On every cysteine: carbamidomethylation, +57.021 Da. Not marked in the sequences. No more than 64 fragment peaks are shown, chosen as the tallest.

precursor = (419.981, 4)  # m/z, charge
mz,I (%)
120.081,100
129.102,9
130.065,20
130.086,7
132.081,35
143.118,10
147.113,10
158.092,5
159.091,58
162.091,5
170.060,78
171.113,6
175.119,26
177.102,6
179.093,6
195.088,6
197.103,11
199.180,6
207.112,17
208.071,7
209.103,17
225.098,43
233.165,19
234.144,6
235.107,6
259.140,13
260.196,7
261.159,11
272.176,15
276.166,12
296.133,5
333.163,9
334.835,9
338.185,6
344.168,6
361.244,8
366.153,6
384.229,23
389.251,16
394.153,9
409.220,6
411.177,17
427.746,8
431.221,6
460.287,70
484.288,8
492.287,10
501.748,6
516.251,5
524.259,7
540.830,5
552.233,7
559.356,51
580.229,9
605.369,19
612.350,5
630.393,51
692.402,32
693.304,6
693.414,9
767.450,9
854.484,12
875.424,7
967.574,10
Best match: WSHWILSHAVALTR
P(correct): 0.99
Modified residues: none
Theoretical neutral mass: 1675.8947 Da
Cleavages seen: 11 of 13
Protein: Argininosuccinate lyase (Asl, Q91YI0)
Residues whose order the peaks leave open: W1-H3
Annotated peaks:
158.092 → y1-NH3
159.091 → immonium W
175.119 → y1
259.140 → y2-NH3
276.166 → y2
296.133 → int. SHA
338.185 → int. LSH
384.229 → y7++
389.251 → y3
409.220 → int. LSHA
411.177 → b3
427.746 → y8++
460.287 → y4
484.288 → y9++
524.259 → b8++
540.830 → y10++
559.356 → y5
630.393 → y6
767.450 → y7
854.484 → y8
967.574 → y9

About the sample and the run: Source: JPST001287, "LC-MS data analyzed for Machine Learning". The sample derives from Mus musculus. Method study using machine learning to classify true peptide chromatographic peaks versus noise in LC-MS/MS data. Tryptic digests of a single mouse liver were analysed unlabelled for algorithm training and evaluation, and as a 1:1 mixture of light and heavy dimethyl-labelled peptides for a quantitative test. Conditions of this sample: strain: C57BL/6; material: liver; health: healthy adult male; extract: tryptic and Lys-C peptides. Digestion protease: trypsin. Note that the instrument was Q Exactive.